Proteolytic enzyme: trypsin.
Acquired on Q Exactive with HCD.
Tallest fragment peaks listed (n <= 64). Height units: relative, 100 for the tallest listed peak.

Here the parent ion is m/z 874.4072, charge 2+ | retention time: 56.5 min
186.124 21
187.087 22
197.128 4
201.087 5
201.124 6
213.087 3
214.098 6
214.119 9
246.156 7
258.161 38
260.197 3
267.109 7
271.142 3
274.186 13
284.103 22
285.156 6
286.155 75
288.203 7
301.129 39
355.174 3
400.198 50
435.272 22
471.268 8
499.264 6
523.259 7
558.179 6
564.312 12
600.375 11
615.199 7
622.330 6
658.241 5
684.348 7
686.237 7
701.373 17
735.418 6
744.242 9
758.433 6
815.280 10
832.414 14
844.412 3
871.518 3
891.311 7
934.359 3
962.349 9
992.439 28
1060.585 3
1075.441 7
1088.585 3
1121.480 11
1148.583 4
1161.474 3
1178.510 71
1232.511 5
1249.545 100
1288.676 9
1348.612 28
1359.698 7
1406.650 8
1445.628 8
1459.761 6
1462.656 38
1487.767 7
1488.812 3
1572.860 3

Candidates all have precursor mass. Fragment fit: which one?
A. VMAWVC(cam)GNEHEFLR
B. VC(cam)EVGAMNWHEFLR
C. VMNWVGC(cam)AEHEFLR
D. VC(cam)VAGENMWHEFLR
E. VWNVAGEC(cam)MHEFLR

Select E (VWNVAGEC(cam)MHEFLR).

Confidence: near certain, 99%
Peak assignments: [(1249.545, "y10+"), (286.155, "b2+"), (1178.510, "y9+"), (400.198, "b3+"), (301.129, "int WN"), (258.161, "a2+"), (1462.656, "y12+"), (1348.612, "y11+"), (992.439, "y7+"), (435.272, "y3+"), (186.124, "int NV-CO"), (701.373, "y5+"), (832.414, "y6+"), (564.312, "y4+"), (1121.480, "y8+"), (214.119, "int NV"), (471.268, "a4+"), (1445.628, "y12-NH3+"), (288.203, "y2+"), (267.109, "int HE"), (684.348, "y5-NH3+"), (499.264, "b4+"), (285.156, "int NVA"), (558.179, "int EC(cam)MH"), (1232.511, "y10-NH3+"), (1161.474, "y9-NH3+")]